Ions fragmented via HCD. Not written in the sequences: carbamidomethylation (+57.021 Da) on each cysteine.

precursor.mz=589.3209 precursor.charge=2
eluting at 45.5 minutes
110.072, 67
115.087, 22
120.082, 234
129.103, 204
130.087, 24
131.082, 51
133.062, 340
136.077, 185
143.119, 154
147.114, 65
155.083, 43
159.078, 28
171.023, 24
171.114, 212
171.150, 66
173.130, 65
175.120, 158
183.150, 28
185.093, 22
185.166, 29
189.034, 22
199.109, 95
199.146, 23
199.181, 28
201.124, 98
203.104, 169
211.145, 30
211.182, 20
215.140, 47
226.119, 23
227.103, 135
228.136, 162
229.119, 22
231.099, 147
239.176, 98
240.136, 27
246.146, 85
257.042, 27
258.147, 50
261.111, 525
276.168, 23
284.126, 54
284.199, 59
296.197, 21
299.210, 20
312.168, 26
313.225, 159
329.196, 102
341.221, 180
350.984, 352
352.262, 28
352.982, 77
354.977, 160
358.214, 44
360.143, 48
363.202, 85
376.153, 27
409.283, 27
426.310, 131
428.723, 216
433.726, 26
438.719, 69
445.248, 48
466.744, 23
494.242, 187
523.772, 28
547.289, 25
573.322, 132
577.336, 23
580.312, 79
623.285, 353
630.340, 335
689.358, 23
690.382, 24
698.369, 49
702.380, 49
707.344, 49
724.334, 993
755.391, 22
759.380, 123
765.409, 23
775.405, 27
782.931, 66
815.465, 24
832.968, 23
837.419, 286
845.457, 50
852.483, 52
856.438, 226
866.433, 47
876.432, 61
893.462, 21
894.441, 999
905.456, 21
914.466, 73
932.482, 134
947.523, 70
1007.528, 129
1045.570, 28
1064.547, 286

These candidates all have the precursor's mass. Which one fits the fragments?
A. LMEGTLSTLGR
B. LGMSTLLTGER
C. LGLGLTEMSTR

The answer is C. Count of matched b and y ions: 2 for A, 4 for B and 13 for C.

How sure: 0.99
Assigned peaks: a(2) 143.12, b(2) 171.11, y(1) 175.12, int(GLG) 228.14, y(2) 276.17, b(3) 284.20, a(4) 313.23, b(4) 341.22, y(3) 363.20, y(8)-18(2+) 438.72, y(4) 494.24, y(10)-18(2+) 523.77, parent-18(2+) 580.31, y(5) 623.29, y(6) 724.33, y(7) 837.42, y(8)-18 876.43, y(8) 894.44, y(9) 1007.53, y(10) 1064.55